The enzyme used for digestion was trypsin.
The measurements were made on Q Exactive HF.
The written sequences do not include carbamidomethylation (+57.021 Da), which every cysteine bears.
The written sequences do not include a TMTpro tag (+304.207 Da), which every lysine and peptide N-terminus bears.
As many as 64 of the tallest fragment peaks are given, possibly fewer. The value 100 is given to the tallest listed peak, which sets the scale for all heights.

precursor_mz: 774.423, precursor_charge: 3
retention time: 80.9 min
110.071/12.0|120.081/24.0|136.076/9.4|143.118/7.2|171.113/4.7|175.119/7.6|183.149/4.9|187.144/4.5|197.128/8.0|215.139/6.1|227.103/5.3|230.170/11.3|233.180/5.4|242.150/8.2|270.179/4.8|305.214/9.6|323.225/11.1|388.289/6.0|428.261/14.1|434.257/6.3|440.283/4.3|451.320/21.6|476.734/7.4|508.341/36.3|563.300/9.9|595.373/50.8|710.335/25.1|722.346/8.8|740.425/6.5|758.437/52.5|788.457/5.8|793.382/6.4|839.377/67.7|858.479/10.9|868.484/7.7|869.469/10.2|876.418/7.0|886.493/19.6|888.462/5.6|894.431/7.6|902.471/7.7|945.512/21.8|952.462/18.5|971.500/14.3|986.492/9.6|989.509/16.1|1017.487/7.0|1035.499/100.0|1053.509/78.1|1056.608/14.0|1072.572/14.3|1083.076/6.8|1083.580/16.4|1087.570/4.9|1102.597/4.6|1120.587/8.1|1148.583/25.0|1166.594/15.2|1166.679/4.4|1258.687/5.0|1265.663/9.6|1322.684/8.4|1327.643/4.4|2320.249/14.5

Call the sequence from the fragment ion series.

Neutral precursor mass: 2320.247 Da, from m/z 774.423 at charge 3+.

Reading the y ions from the C-terminus, with water plus a proton (19.018) as the start:
y1 451.320: +432.302 = K(+304.21)
y2 508.341: +57.021 = G
y3 595.373: +87.032 = S
y4 758.437: +163.064 = Y
y5 886.493: +128.056 = Q
y7 1056.608: +170.115 = a gap consistent with A + V, or G + L/I
Intact peptide (MH+) less the final y ion: 1264.65 = an open gap

b ladder as read from the N-terminus, with a proton (1.007) as the base:
b1 434.257: +433.250 = E with the terminal +304.21
b2 563.300: +129.043 = E
b3 710.335: +147.035 = M(+15.99)
b4 839.377: +129.042 = E
b5 952.462: +113.085 = L/I
b6 1053.509: +101.047 = T
b7 1166.594: +113.085 = L/I
b8 1265.663: +99.069 = V
b9 1322.684: +57.021 = G

Given the precursor mass, the b ion at 1322.684 and the y ion at 886.493 break bonds that are 113.08 apart: L/I

The peptide matched here is EEM(ox)ELTLVGLQYSGK; its mass is calculated as 2320.248 Da. Telling L from I takes more than these masses.

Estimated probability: 99%
Fragment matches:
136.076  Imm-Y
143.118  internal GL-CO
171.113  internal GL
187.144  internal LT-CO
197.128  internal LT-H2O
215.139  internal LT
242.150  internal LQ
270.179  internal LVG
305.214  cleaved tag
434.257  b1+
451.320  y1+
508.341  y2+
563.300  b2+
595.373  y3+
710.335  b3+
740.425  y4-H2O+
758.437  y4+
839.377  b4+
868.484  y5-H2O+
869.469  y5-NH3+
886.493  y5+
888.462  b5-CH4SO+
952.462  b5+
989.509  b6-CH4SO+
1035.499  b6-H2O+
1053.509  b6+
1056.608  y7+
1102.597  b7-CH4SO+
1148.583  b7-H2O+
1166.594  b7+
1258.687  b9-CH4SO+
1265.663  b8+
1322.684  b9+